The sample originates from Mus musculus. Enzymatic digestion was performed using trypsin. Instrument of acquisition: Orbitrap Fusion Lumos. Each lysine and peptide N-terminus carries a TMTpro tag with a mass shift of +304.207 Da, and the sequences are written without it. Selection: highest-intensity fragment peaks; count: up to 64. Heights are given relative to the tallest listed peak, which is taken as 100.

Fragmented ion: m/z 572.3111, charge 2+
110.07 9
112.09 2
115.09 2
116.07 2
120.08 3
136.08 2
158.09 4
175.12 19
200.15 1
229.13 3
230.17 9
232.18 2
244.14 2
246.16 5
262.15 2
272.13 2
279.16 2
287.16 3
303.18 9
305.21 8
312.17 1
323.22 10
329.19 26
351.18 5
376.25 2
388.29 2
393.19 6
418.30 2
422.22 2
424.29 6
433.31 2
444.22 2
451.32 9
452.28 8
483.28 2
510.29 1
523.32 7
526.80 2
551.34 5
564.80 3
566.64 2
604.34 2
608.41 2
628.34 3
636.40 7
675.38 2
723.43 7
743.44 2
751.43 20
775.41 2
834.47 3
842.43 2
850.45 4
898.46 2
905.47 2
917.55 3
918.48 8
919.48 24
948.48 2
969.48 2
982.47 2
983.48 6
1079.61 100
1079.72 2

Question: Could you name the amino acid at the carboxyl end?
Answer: Arginine (R).

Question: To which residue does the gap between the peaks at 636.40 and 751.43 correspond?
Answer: Taking the difference yields 115.03, in agreement with aspartate (D), residue mass 115.03.

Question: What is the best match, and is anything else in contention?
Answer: FALDM[Oxidation]AR (almost certain, 99%)

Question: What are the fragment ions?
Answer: [(175.12, "y1"), (246.16, "y2"), (393.19, "y3"), (452.28, "b1"), (523.32, "b2"), (636.40, "b3"), (751.43, "b4"), (898.46, "b5"), (158.09, "y1-17"), (229.13, "y2-17"), (329.19, "y3-64"), (444.22, "y4-64"), (628.34, "y6-64"), (834.47, "b5-64"), (424.29, "a1"), (608.41, "a3"), (723.43, "a4"), (112.09, "immonium R-17"), (120.08, "immonium F"), (305.21, "cleaved tag")]